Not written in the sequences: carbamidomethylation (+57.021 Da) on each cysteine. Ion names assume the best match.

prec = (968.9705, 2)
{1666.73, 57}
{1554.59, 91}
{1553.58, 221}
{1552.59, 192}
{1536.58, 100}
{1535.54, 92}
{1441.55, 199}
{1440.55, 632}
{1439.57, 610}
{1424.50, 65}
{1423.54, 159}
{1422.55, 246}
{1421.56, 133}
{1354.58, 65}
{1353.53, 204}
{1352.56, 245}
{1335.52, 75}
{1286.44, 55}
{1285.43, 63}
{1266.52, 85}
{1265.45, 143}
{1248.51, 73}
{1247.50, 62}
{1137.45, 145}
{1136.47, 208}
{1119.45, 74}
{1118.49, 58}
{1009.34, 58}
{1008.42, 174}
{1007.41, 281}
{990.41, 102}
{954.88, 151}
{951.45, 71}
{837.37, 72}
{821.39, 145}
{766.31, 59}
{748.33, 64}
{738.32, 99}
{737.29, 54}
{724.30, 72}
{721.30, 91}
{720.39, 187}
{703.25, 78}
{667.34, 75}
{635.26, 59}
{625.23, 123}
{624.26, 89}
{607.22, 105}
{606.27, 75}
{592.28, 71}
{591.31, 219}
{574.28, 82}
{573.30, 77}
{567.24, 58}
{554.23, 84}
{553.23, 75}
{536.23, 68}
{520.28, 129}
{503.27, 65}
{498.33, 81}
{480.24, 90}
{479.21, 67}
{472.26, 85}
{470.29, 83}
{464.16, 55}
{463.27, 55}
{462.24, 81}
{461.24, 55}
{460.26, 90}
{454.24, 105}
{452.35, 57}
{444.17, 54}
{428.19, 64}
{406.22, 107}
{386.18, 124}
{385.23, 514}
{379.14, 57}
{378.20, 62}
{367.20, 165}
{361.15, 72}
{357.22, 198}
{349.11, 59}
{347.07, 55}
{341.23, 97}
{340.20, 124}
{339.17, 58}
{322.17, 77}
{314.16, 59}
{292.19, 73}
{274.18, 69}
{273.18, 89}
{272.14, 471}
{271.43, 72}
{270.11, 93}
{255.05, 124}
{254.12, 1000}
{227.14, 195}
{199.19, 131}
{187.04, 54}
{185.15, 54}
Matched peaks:
y(2)	292.19
y(3)	406.22
y(4)	520.28
y(5)	591.31
y(7)	821.39
y(9)	1007.41
y(10)	1136.47
y(11)	1265.45
y(12)	1352.56
y(13)	1439.57
y(14)	1552.59
b(3)	272.14
b(4)	385.23
b(5)	498.33
y(4)-NH3	503.27
y(5)-H2O	573.30
y(5)-NH3	574.28
y(6)-NH3	703.25
y(9)-NH3	990.41
y(10)-H2O	1118.49
y(10)-NH3	1119.45
y(11)-H2O	1247.50
y(11)-NH3	1248.51
y(11)-H2O^2+	624.26
y(12)-NH3	1335.52
y(13)-H2O	1421.56
y(13)-NH3	1422.55
b(3)-H2O	254.12
b(4)-H2O	367.20
b(5)-H2O	480.24
b(6)-H2O	567.24
a(4)	357.22
a(5)	470.29
y(6) or y(13)^2+	720.39
b(4) isotope	386.18
y(5) isotope	592.28
y(9) isotope	1008.42
y(10) isotope	1137.45
y(11) isotope	1266.52
y(12) isotope	1353.53
y(13)-NH3 isotope	1423.54
y(13) isotope	1440.55
y(14) isotope	1553.58
Candidate sequences:
- GTILISSEEGETEANNHK(+8) 99%
Modifications: a heavy SILAC label on K18; Formula: C73[13C]6H129N21[15N]2O33; Calculated mass: 1935.9265 Da; Precursor error: -0.0 ppm; Explained intensity: 64%; Protein: SUMO-activating enzyme subunit 2 (UBA2, Q9UBT2); Position in protein: 487-504; Protein's organism: Homo sapiens

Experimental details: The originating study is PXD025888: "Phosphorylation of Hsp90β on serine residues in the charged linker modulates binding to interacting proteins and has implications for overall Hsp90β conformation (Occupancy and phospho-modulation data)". The sample derives from Homo sapiens. Which instrument? Orbitrap Fusion. The fragment scans are low resolution (about ±0.5 m/z).